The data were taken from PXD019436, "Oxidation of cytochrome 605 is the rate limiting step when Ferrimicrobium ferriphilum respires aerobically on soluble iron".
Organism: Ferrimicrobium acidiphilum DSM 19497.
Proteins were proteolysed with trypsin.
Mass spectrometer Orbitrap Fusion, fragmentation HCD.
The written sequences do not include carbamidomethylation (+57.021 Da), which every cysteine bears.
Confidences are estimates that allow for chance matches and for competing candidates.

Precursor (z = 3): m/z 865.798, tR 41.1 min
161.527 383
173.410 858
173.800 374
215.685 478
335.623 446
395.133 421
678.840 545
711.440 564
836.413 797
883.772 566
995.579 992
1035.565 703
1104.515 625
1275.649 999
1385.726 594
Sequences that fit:
  RALIAWVNAPNNPTGAIYDLAGAAR 0.60
Ion assignments: 1275.649 y13, 995.579 b9, 836.413 y8, 711.440 b6